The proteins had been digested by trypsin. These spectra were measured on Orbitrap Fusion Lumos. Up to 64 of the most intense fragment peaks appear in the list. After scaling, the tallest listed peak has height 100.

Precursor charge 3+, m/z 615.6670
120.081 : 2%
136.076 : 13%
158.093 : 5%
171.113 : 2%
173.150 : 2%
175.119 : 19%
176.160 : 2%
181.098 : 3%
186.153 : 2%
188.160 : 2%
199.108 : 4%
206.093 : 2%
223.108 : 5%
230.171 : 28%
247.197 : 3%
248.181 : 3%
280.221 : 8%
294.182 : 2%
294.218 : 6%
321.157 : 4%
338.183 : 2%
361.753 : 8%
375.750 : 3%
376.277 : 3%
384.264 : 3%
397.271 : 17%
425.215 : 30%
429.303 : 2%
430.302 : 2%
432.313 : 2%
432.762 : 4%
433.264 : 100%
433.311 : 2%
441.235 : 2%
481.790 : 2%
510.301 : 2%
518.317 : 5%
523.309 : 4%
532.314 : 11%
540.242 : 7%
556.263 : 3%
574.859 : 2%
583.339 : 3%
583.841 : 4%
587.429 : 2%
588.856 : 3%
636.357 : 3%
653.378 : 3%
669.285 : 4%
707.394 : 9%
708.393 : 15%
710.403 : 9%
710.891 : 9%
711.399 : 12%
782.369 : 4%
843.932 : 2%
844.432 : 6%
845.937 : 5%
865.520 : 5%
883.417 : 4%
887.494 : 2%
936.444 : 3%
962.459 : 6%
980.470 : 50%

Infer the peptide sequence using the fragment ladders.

Precursor neutral mass is 1843.979 Da (m/z 615.6670, charge state 3+).

y ions in order from the C-terminus, measured from water plus a proton (19.018):
y1 175.119: +156.101 = R
y2 338.183: +163.064 = Y
y3 425.215: +87.032 = S
y4 540.242: +115.027 = D
y5 669.285: +129.043 = E
y6 782.369: +113.084 = L/I
y7 883.417: +101.048 = T
y8 980.470: +97.053 = P
Mass difference, last y ion to MH+: 864.52 = a gap, not read here

b series from the N-terminal end, starting value H+ (1.007):
b1 587.429: +586.422 = K(+229.16) with the terminal +229.16
b3 865.520: +278.091 = a gap consistent with D + Y, or F + M, or M + M(+15.99)

Result: [TMT6plex]-K[TMT6plex][278.091 Da]PTLEDSYR, incomplete where a mass is shown. L is written for L/I.

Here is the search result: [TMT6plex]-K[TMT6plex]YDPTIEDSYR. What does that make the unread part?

278.091 Da is YD, whose residues add up to 278.090.
The whole peptide comes to 1843.972 Da, against 1843.979 measured.

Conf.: 99%
Annotation:
imm. Y: 136.076
y1-NH3: 158.093
internal-PT-CO: 171.113
y1: 175.119
internal-PT-H2O: 181.098
internal-PT: 199.108
whole tag: 230.171
b1++: 294.218
y2-NH3: 321.157
y2: 338.183
b2++: 375.750
y3: 425.215
b3++: 433.264
internal-PTIE: 441.235
b4++: 481.790
b5-H2O++: 523.309
b5++: 532.314
y4: 540.242
internal-PTIED: 556.263
b1: 587.429
b6++: 588.856
b7++: 653.378
y5: 669.285
b8++: 710.891
b8++ 13C: 711.399
y6: 782.369
b3: 865.520
y7: 883.417
y8-H2O: 962.459
y8: 980.470